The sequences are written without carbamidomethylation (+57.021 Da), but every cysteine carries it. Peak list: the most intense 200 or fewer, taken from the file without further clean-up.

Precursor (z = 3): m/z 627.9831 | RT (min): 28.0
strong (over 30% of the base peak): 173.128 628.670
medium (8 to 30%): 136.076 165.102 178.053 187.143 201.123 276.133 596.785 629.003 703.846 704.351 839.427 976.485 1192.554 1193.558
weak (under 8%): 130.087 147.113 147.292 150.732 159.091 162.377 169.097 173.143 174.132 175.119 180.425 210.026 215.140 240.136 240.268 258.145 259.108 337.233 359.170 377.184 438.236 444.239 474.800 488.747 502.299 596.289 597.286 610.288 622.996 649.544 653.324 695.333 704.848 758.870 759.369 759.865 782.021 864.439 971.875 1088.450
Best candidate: SLFQTISEHTKGDYQK
Probability correct: 99%
Other possibilities: none found
Modified residues: none
Error: +0.3 ppm
Matched intensity: 68%
Bonds covered: 9 of 15
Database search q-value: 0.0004
Protein: Annexin (LOC106561857, A0ABM3CDB3)
Location: 347-362
Protein's organism: Salmo salar
Marked peaks:
a2 173.128
b2 201.123
int TI-CO 187.143
y10 1192.554
int FQ 276.133
y12^2+ 703.846
y8 976.485
y7 839.427
immonium Y 136.076
y10^2+ 596.785
y12^2+ isotope 704.351
y10 isotope 1193.558
y13-NH3^2+ 759.369
y5 610.288
y10^2+ isotope 597.286
y1 147.113
y12-NH3^2+ 695.333
y12^2+ 2nd isotope 704.848
y13-NH3^2+ isotope 759.865
y3 438.236
y13-H2O^2+ 758.870
y1-NH3 130.087
int FQT-H2O 359.170
y11^2+ 653.324
y2-NH3 258.145
int FQT 377.184
y8^2+ 488.747
a2 isotope 174.132
int TI 215.140

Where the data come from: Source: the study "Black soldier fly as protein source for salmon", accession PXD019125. The sample originates from Salmo salar. The study tested how diets with graded levels of black soldier fly larvae meal or paste, replacing part of the protein of a fishmeal and plant protein control diet, affect gut health, immune response and the skin mucus proteome of pre-smolt Atlantic salmon. Seven diets (two controls, three larvae meal levels, two larvae paste levels) were fed to triplicate tanks for seven weeks, and skin mucus from three fish per diet was analysed by label-free proteomics. Sample conditions: material: skin mucus; time: 7 weeks of feeding. Peptides were generated by digestion with trypsin. Mass spectrometer Q Exactive, fragmentation HCD.